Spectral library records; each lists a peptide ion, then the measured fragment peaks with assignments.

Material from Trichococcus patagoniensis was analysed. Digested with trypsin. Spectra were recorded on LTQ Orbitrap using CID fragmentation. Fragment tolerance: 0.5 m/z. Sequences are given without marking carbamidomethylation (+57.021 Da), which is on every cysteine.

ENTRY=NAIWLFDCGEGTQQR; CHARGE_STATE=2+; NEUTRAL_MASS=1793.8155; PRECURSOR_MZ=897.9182
281.1 = 10 b3-H2O
299.1 = 43 b3
300.0 = 14
303.3 = 9 y2
413.2 = 16 y3-H2O
417.4 = 17
421.9 = 17
431.2 = 17 y3
438.9 = 13
439.7 = 9
445.2 = 14
513.6 = 9
532.2 = 17 y4
571.1 = 16
580.9 = 26
589.3 = 69 y5
591.6 = 10
597.6 = 24
598.2 = 25 b5
604.1 = 8
615.2 = 15
617.4 = 10
669.3 = 14
670.2 = 9
671.0 = 17
693.5 = 13
718.3 = 25 y6
728.0 = 9
745.4 = 32 b6
748.9 = 24 y12 2+
758.4 = 9
764.4 = 12
770.6 = 10
775.9 = 44
777.3 = 8
795.3 = 17
803.2 = 13
805.0 = 51
805.8 = 18
832.5 = 9
833.5 = 8
845.5 = 11
849.0 = 10
850.4 = 14
852.2 = 16
859.0 = 49
860.2 = 33
862.8 = 8
865.2 = 9
869.5 = 12
875.8 = 9
879.3 = 62
880.3 = 53
914.6 = 18
915.5 = 13
927.2 = 10
935.2 = 20 y8
937.6 = 9
940.2 = 13
944.3 = 10
954.5 = 13
974.1 = 13
992.4 = 17
1019.7 = 14
1020.4 = 9 b8
1039.0 = 8
1050.2 = 73 y9
1050.9 = 21
1051.9 = 26
1062.0 = 10
1080.5 = 13
1081.9 = 20
1115.5 = 15
1124.1 = 13
1125.7 = 10
1138.4 = 9
1182.6 = 23
1188.3 = 76
1189.0 = 25
1194.8 = 52
1197.6 = 100 y10
1198.2 = 26
1206.1 = 27
1206.8 = 12
1229.1 = 24
1237.4 = 16
1252.2 = 32
1262.8 = 16
1263.6 = 13 b11
1310.7 = 21 y11
1329.7 = 9
1345.9 = 14
1347.7 = 9
1349.4 = 11
1364.2 = 20
1365.0 = 11
1463.9 = 12
1492.2 = 36
1496.6 = 84 y12
1620.0 = 11
Certainty: 99%

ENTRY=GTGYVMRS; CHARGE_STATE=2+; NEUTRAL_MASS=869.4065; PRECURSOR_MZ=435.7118
158.9 = 1
205.2 = 1
262.0 = 1
322.8 = 1
324.2 = 4
351.1 = 2 a4
374.0 = 1
378.4 = 1
379.0 = 4 b4
383.1 = 3 b7 2+
393.2 = 5 y3
404.6 = 5
417.1 = 1
417.8 = 2
425.8 = 5
426.4 = 100 p-H2O 2+
427.5 = 2
460.1 = 1
477.9 = 4
492.3 = 7 y4
564.2 = 2
566.7 = 2
593.2 = 3
655.3 = 2
665.2 = 4
666.1 = 1
704.3 = 1
712.3 = 6 y6
722.2 = 2
765.1 = 1
Certainty: 99%